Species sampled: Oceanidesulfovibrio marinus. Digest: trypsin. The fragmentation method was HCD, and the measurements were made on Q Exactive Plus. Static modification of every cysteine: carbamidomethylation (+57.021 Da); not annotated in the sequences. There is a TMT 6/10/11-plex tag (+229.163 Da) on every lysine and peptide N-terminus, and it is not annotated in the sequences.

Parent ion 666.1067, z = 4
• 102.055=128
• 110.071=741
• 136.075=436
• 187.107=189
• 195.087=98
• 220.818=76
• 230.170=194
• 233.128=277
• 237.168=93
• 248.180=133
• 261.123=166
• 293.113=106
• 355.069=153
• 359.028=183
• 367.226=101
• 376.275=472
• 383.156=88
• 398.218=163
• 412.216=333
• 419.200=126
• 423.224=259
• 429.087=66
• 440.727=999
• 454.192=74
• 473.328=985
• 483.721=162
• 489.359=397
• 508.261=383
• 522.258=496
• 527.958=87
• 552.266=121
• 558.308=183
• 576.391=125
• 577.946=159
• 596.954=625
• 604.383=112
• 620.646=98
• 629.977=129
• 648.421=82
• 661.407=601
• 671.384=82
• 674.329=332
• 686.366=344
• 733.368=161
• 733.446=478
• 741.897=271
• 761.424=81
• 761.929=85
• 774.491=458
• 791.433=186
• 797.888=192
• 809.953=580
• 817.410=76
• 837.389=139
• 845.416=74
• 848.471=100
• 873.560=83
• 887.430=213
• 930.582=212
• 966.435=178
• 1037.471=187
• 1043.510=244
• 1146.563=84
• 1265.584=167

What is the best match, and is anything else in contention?
- AQEQHGYPPIDEHGVIGDLK - 0.99

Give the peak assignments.
102.055  E immonium
110.071  H immonium
136.075  Y immonium
195.087  int HG
230.170  tag ion
233.128  int YP-CO
261.123  int YP
376.275  y1
412.216  b5(2+)
423.224  int PPID
440.727  b6(2+)
489.359  y2
522.258  b7(2+)
552.266  int PPIDE
558.308  b3
577.946  b13(3+)
596.954  b14(3+)
604.383  y3
629.977  b15(3+)
661.407  y4
686.366  b4
733.368  b11(2+)
761.424  y12(2+)
761.929  y12(2+) iso1
774.491  y5
797.888  b12(2+)
809.953  y13(2+)
873.560  y6
930.582  y7
1043.510  b7
Probable co-eluting peptide: NDSQYEALDPYPK/3 at m/z 666.68, with y2 473.328, b4 674.329, y4 733.446, b5 837.389, y5 848.471, b6 966.435, b7 1037.471, b9 1265.584